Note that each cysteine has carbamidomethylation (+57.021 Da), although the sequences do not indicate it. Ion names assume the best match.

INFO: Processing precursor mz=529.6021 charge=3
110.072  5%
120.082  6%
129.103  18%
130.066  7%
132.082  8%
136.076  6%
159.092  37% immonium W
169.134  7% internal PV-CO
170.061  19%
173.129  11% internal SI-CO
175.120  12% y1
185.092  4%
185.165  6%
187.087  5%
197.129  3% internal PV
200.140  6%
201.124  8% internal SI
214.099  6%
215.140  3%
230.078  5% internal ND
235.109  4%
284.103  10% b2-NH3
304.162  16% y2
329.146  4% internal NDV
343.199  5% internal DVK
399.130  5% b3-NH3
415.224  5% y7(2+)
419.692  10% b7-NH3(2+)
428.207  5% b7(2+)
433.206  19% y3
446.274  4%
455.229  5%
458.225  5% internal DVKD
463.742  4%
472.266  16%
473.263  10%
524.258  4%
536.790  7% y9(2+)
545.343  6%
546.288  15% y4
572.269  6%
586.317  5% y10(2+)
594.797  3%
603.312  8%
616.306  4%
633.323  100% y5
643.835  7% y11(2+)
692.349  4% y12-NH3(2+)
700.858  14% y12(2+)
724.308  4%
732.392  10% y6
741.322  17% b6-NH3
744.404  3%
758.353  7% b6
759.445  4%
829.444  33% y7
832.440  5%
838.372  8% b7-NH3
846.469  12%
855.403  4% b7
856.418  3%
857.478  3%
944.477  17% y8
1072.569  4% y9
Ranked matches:
1. WNDVKDPVSIEER [firm]
Formula: C69H107N19O24
Calculated mass: 1585.7736 Da
Intensity explained: 67%
From protein: Eukaryotic translation initiation factor 3 subunit B (EIF3B, P55884)
Location: 320-332
Organism: Homo sapiens
Precursor neutral mass: 1585.784 Da

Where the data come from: The material is from Homo sapiens. Fragmentation: HCD.